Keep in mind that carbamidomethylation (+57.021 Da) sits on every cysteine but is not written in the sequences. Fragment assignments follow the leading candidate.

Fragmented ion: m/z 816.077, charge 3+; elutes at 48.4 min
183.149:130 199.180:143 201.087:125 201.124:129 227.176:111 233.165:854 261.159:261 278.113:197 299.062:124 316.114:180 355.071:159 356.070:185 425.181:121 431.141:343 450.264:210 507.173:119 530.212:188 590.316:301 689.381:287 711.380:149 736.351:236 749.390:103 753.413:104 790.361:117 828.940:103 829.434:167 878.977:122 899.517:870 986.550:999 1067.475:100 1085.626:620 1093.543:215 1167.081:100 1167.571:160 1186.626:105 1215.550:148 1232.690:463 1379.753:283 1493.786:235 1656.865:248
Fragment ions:
590.32  y5
689.38  y6 +V
899.52  y8 +PI
450.26  y8^2
986.55  y9 +S
1085.63  y10 +V
1232.69  y11 +F
1379.75  y12 +F
1493.79  y13 +N
1656.87  y14 +Y
828.94  y14^2
1093.54  y19^2
1167.08  y20^2 +F
261.16  b2 +IF
790.36  b7
1067.48  b9 +YN
233.17  a2
201.09  internal EA
278.11  internal YN
316.11  internal DEA
425.18  internal YNF
431.14  internal DDEA
507.17  internal FDDE
ID: IFDDEAVYNFFVSPIVGEEKK
P(correct): 0.99
Modifications: none | Calculated monoisotopic mass: 2445.2104 Da | Bonds covered: 11 of 20 | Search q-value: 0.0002 | Order taken from the database: D3-V7, P14-I15, G17-K21

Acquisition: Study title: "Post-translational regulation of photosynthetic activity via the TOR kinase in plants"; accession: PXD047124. Organism(s): Nicotiana benthamiana. Sample conditions: material: leaf. The proteins were cleaved with trypsin. Peptides were fragmented with HCD and the spectra were recorded on Q Exactive.